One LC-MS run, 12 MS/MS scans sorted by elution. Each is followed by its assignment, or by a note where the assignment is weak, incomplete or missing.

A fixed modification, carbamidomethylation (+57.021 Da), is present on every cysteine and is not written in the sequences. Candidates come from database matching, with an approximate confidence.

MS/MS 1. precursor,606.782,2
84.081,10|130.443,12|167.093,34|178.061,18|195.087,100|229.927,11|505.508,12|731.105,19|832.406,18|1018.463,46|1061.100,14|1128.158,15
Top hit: GHWAK(+114.04)DCPK
Posterior probability: 60%
Alternatives: GHWAKDCPK(+114.04) (30%)
Ions assigned (best match): 84.081: imm(K-NH3), 167.093: a2+, 195.087: b2+, 832.406: y6+, 1018.463: y7+

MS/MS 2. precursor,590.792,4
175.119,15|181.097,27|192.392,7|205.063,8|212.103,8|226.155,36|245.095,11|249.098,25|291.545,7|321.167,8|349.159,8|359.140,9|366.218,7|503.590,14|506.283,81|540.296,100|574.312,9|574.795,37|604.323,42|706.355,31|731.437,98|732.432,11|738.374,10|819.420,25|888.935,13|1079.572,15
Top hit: M(+15.99)PGGPKPGGGPGM(+15.99)GAPGGHPKPPHR
Posterior probability: 90%
Mods: oxidation on M1 and oxidation on M13 | Bond coverage: 11 of 24 | Source protein: Splicing factor, proline- and glutamine-rich (Sfpq, Q8VIJ6)
Ions assigned: 175.119: y1+, 181.097: b2-CH4SO+, 205.063: internal GM(+15.99), 212.103: internal PGG, 226.155: internal PK, 245.095: b2+, 349.159: internal PGGH, 359.140: b4+, 366.218: y6++, 503.590: y15+++, 506.283: y4+, 540.296: y10++, 574.312: internal PGGHPK, 574.795: p-CH4SO++++, 604.323: y12++, 706.355: y14++, 731.437: y6+, 738.374: b8+, 888.935: y19++, 1079.572: y10+

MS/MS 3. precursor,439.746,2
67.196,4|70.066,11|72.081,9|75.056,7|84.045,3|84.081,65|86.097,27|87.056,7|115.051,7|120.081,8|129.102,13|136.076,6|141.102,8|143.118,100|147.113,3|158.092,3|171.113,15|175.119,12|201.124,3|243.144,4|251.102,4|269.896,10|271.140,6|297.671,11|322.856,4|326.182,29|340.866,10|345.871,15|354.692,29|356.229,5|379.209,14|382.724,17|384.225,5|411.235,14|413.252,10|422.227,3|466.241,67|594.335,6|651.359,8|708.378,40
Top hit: GIK(+114.04)SGFR
Posterior probability: 99%
Mods: a diglycine remnant of ubiquitin on K3 | Bond coverage: 5 of 6 | Source protein: 1-phosphatidylinositol 4,5-bisphosphate phosphodiesterase gamma-2 (Plcg2, Q8CIH5)
Ions assigned: 86.097: imm(L/I), 120.081: imm(F), 143.118: a2+, 158.092: y1-NH3+, 171.113: b2+, 175.119: y1+, 354.692: y5++, 356.229: internal IK(+114.04), 379.209: y3+, 411.235: y6++, 413.252: b3+, 466.241: y4+, 708.378: y5+

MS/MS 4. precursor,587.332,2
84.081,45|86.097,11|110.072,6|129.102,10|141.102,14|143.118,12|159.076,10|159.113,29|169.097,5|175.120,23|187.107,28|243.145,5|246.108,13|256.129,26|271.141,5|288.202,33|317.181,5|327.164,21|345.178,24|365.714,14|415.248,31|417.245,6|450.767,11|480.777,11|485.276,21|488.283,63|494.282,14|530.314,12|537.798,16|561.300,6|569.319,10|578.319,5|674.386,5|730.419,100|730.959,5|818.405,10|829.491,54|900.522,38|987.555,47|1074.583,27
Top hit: VSSAVK(+114.04)AELR
Posterior probability: 99%
Mods: a diglycine remnant of ubiquitin on K6 | Bond coverage: 9 of 9 | Source protein: Serine/threonine-protein phosphatase 2A 65 kDa regulatory subunit A alpha isoform (Ppp2r1a, Q76MZ3)
Ions assigned: 86.097: imm(L/I), 159.076: internal SA, 159.113: a2+, 169.097: b2-H2O+, 175.120: y1+, 187.107: b2+, 246.108: internal SSA, 256.129: b3-H2O+, 288.202: y2+, 317.181: a4+, 327.164: b4-H2O+, 345.178: b4+, 365.714: y5++, 415.248: y6++, 417.245: y3+, 450.767: y7++, 485.276: y8-H2O++, 488.283: y4+, 494.282: y8++, 537.798: y9++, 730.419: y5+, 829.491: y6+, 900.522: y7+, 987.555: y8+, 1074.583: y9+

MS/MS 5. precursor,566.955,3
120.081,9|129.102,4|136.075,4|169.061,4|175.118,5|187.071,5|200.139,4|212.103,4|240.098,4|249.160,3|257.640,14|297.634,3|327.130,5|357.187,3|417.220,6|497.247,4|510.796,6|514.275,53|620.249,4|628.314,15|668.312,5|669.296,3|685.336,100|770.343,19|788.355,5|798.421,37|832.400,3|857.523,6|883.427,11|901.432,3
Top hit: EGASSK(+114.04)NILGNPNQR
Posterior probability: 99%
Mods: a diglycine remnant of ubiquitin on K6 | Bond coverage: 8 of 14 | Source protein: Sterile alpha motif domain-containing protein 9-like (Samd9l, Q69Z37)
Ions assigned: 169.061: b2-H2O+, 175.118: y1+, 187.071: b2+, 212.103: internal NP, 240.098: b3-H2O+, 257.640: y4++, 327.130: b4-H2O+, 357.187: internal K(+114.04)N, 417.220: y3+, 497.247: y4-NH3+, 514.275: y4+, 628.314: y5+, 668.312: y6-NH3+, 685.336: y6+, 770.343: b7-H2O+, 788.355: b7+, 798.421: y7+, 883.427: b8-H2O+, 901.432: b8+

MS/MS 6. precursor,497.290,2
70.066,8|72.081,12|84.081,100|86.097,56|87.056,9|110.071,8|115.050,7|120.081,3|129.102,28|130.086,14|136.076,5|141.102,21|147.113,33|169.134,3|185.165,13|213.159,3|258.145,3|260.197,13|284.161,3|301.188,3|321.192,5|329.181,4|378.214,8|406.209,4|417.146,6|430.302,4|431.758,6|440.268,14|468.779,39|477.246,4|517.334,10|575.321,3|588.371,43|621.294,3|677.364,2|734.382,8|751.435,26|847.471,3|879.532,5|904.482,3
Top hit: K(+114.04)YASGLLK
Posterior probability: 99%
Mods: a diglycine remnant of ubiquitin on K1 | Bond coverage: 7 of 7 | Source protein: Segment polarity protein dishevelled homolog DVL-2 (Dvl2, Q60838)
Ions assigned: 84.081: imm(K-NH3), 86.097: imm(L/I), 129.102: y1-H2O+, 130.086: y1-NH3+, 136.076: imm(Y), 147.113: y1+, 258.145: internal SGL, 260.197: y2+, 329.181: internal ASGL, 378.214: a2+, 406.209: b2+, 430.302: y4+, 477.246: b3+, 517.334: y5+, 588.371: y6+, 621.294: b5+, 734.382: b6+, 751.435: y7+, 847.471: b7+

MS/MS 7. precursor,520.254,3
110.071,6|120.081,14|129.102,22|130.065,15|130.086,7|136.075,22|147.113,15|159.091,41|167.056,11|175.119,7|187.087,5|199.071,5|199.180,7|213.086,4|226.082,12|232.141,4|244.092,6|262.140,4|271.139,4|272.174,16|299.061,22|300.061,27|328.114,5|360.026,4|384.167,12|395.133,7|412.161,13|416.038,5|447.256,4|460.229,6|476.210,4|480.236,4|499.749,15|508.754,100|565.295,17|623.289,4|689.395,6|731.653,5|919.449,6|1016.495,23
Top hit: ENWLPDDK(+114.04)GKDK
Posterior probability: 90%
Alternatives: ENWLPDDKGK(+114.04)DK (5%)
Mods: a diglycine remnant of ubiquitin on K8 | Bond coverage: 8 of 11 | Source protein: E3 ubiquitin-protein ligase Mdm2 (Mdm2, P23804)
Ions assigned (best match): 129.102: y1-H2O+, 130.086: y1-NH3+, 147.113: y1+, 159.091: imm(W), 213.086: internal PD, 226.082: b2-H2O+, 244.092: b2+, 262.140: y2+, 328.114: internal PDD, 412.161: b3-H2O+, 447.256: y4+, 460.229: y7++, 499.749: y8-H2O++, 508.754: y8++, 565.295: y9++, 623.289: b5-NH3+, 689.395: y5+, 919.449: y7+, 1016.495: y8+

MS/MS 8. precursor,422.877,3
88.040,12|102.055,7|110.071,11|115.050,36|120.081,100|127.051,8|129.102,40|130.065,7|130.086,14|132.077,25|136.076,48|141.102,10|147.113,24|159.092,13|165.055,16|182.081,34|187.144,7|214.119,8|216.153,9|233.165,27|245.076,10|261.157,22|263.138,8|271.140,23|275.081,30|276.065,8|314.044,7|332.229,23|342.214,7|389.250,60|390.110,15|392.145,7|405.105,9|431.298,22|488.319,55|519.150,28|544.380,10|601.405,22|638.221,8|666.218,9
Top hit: NCDEFLVK(+114.04)K
Posterior probability: 99%
Mods: a diglycine remnant of ubiquitin on K8 | Bond coverage: 7 of 8 | Source protein: Cytoplasmic aconitate hydratase (Aco1, P28271)
Ions assigned: 88.040: imm(D), 102.055: imm(E), 120.081: imm(F), 129.102: y1-H2O+, 130.086: y1-NH3+, 147.113: y1+, 233.165: internal FL-CO, 245.076: internal DE, 261.157: internal FL, 275.081: b2+, 276.065: internal CD, 342.214: internal VK(+114.04), 389.250: y2+, 390.110: b3+, 392.145: internal DEF, 405.105: internal CDE, 488.319: y3+, 519.150: b4+, 601.405: y4+, 638.221: a5+, 666.218: b5+

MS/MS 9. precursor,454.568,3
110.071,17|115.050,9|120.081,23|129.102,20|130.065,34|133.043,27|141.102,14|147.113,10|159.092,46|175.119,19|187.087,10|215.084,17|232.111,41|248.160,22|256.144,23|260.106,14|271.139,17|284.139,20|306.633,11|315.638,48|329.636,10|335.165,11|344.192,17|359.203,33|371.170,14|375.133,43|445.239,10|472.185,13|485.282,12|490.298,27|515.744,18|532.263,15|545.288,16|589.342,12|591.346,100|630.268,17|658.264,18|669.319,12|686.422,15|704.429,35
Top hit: CVDPWLTK(+114.04)TK
Posterior probability: 99%
Mods: a diglycine remnant of ubiquitin on K8 | Bond coverage: 8 of 9 | Source protein: E3 ubiquitin-protein ligase RNF13 (Rnf13, O54965)
Ions assigned: 129.102: y1-H2O+, 133.043: a1+, 147.113: y1+, 159.092: imm(W), 232.111: a2+, 248.160: y2+, 256.144: internal PW-CO, 260.106: b2+, 284.139: internal PW, 344.192: internal TK(+114.04), 375.133: b3+, 445.239: internal TK(+114.04)T, 472.185: b4+, 485.282: y7-H2O++, 490.298: y3+, 591.346: y4+, 630.268: a5+, 658.264: b5+, 686.422: y5-H2O+, 704.429: y5+

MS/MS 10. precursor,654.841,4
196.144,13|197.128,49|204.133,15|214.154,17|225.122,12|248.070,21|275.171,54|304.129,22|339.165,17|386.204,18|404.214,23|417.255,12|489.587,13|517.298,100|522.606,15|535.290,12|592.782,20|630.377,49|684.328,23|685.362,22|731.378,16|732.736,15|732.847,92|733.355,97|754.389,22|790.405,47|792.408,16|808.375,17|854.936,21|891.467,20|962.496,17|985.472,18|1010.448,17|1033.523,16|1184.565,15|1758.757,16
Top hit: QIDPVVLK(+114.04)HCHAAAATCILEAGK
Posterior probability: 90%
Mods: a diglycine remnant of ubiquitin on K8 | Bond coverage: 9 of 22 | Source protein: COMM domain-containing protein 3 (Commd3, Q63829)
Ions assigned: 197.128: internal PV, 204.133: y2+, 214.154: a2+, 225.122: b2-NH3+, 275.171: y3+, 339.165: b3-H2O+, 386.204: y4-H2O+, 404.214: y4+, 517.298: y5+, 535.290: b5-H2O+, 630.377: y6+, 790.405: y7+, 792.408: b13++, 854.936: b15-NH3++, 891.467: y8+, 962.496: y9+, 985.472: b17-NH3++, 1033.523: y10+

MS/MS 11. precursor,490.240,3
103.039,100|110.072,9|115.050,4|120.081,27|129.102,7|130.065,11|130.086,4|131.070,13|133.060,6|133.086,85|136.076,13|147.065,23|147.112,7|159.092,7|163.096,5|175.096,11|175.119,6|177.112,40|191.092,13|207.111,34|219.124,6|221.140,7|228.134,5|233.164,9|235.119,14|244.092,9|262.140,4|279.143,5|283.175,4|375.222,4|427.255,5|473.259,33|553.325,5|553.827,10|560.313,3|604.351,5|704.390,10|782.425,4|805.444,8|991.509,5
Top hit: SFDQWTSK(+114.04)IDK
Posterior probability: 99%
Mods: a diglycine remnant of ubiquitin on K8 | Bond coverage: 6 of 10 | Source protein: 2-5A-dependent ribonuclease (Rnasel, Q05921)
Ions assigned: 120.081: imm(F), 129.102: y1-H2O+, 130.086: y1-NH3+, 147.112: y1+, 159.092: imm(W), 207.111: a2+, 262.140: y2+, 375.222: y3+, 704.390: y5+, 805.444: y6+, 991.509: y7+

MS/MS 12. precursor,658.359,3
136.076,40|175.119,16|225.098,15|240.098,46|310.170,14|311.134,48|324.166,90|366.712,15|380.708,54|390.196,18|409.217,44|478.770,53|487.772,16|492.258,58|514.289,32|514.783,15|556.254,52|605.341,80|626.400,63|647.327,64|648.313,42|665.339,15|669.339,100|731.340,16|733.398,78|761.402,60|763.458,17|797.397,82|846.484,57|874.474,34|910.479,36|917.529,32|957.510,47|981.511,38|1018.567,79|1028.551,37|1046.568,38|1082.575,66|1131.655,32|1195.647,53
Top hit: QQALSHILTALQIM(+15.99)YAR
Posterior probability: 99%
Mods: oxidation on M14 | Bond coverage: 10 of 16
Ions assigned: 136.076: imm(Y), 175.119: y1+, 225.098: internal SH, 240.098: b2-NH3+, 311.134: b3-NH3+, 324.166: b6-H2O++, 380.708: b7-H2O++, 409.217: y3+, 487.772: b9-H2O++, 492.258: y4-CH4SO+, 556.254: y4+, 605.341: y5-CH4SO+, 647.327: b6-H2O+, 648.313: b6-NH3+, 665.339: b6+, 669.339: y5+, 733.398: y6-CH4SO+, 761.402: b7-NH3+, 797.397: y6+, 846.484: y7-CH4SO+, 874.474: b8-NH3+, 910.479: y7+, 981.511: y8+, 1018.567: y9-CH4SO+, 1046.568: b10-NH3+, 1082.575: y9+, 1131.655: y10-CH4SO+, 1195.647: y10+

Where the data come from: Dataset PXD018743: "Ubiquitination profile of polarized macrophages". Species sampled: Mus musculus. Urea lysis, DTT reduction, iodoacetamide alkylation, trypsin digestion, C18 desalting, K-ε-GG antibody enrichment (PTMScan); nanoLC on 30 cm C18 column, Q Exactive Plus data-dependent top 10, positive mode. Sample details: material: macrophages; treatment: interleukin-4; extract: K-ε-GG ubiquitin remnant peptide enrichment. Enzyme used for proteolysis: trypsin. Peptides were fragmented with HCD.